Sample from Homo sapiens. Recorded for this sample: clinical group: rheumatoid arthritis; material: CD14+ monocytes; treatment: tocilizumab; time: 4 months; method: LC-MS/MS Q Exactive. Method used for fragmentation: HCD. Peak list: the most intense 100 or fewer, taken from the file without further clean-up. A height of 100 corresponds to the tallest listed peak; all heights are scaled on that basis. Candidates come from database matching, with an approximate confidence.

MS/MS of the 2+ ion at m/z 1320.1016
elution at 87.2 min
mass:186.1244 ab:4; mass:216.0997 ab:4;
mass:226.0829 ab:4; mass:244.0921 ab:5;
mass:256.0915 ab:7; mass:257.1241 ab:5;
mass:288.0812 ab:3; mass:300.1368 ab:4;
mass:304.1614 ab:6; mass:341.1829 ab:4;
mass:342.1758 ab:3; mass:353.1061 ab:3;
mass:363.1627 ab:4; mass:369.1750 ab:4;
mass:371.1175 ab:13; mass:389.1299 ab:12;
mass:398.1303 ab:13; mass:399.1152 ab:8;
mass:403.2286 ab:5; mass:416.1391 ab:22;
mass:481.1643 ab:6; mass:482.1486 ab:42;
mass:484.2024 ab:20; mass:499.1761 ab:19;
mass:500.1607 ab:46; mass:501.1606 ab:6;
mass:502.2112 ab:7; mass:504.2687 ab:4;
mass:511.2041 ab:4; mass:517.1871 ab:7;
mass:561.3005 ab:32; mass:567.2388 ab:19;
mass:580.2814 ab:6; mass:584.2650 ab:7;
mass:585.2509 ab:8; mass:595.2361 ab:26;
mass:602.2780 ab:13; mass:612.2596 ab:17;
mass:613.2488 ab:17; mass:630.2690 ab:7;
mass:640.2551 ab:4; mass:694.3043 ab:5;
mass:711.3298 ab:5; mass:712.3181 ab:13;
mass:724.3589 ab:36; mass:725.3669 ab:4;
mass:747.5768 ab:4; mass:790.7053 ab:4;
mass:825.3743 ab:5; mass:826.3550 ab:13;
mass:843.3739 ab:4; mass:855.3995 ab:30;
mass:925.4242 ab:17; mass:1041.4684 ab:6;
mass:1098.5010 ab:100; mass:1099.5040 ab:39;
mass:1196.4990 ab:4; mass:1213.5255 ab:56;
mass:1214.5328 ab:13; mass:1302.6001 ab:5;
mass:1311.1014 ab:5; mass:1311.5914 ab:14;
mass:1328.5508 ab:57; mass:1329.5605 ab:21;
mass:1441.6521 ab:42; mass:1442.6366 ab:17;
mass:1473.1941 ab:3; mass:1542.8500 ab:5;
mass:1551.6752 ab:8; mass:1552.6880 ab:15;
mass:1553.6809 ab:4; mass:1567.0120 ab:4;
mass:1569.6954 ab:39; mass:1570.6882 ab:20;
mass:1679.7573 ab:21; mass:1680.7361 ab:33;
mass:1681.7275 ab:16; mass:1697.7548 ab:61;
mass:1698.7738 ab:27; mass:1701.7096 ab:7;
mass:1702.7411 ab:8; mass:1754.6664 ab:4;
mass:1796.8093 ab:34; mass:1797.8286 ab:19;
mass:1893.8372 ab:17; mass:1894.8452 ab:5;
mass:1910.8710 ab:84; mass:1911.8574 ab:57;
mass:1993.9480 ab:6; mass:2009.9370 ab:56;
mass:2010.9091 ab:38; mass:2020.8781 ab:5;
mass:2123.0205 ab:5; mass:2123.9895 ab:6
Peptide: QDGDTIVNVQQIDDGWMYGTVER 0.99
Theoretical neutral mass: 2638.1969 Da
Intensity explained: 74%
Backbone bonds with an ion: 19 of 22
Organism: Homo sapiens
Peak identities: a2 (216.0997), b2-H2O (226.0829), b2 (244.0921), int(QQ) (257.1241), int(DGD) (288.0812), y2 (304.1614), int(NVQ) (342.1758), int(DGDT) (389.1299), b4-H2O (398.1303), b4-NH3 (399.1152), y3 (403.2286), b4 (416.1391), b5-H2O (499.1761), b5-NH3 (500.1607), b5-NH3 isotope (501.1606), y4 (504.2687), b5 (517.1871), y5 (561.3005), a6 (602.2780), b6-H2O (612.2596), b6-NH3 (613.2488), b6 (630.2690), b7-H2O (711.3298), b7-NH3 (712.3181), y6 (724.3589), y6 isotope (725.3669), b8-H2O (825.3743), b8-NH3 (826.3550), b8 (843.3739), y7 (855.3995), b9-NH3 (925.4242), y8 (1041.4684), y9 (1098.5010), y9 isotope (1099.5040), y10-NH3 (1196.4990), y10 (1213.5255), y10 isotope (1214.5328), precursor-H2O 2+ (1311.1014), precursor-NH3 2+ (1311.5914), y11 (1328.5508), y11 isotope (1329.5605), y12 (1441.6521), y13-H2O (1551.6752), y13-NH3 (1552.6880), y13-NH3 isotope (1553.6809), y13 (1569.6954), y13 isotope (1570.6882), y14-H2O (1679.7573), y14-NH3 (1680.7361), y14-NH3 isotope (1681.7275), y14 (1697.7548), y15 (1796.8093), y16-NH3 (1893.8372), y16-NH3 isotope (1894.8452), y16 (1910.8710), y17 (2009.9370), y18 (2123.0205)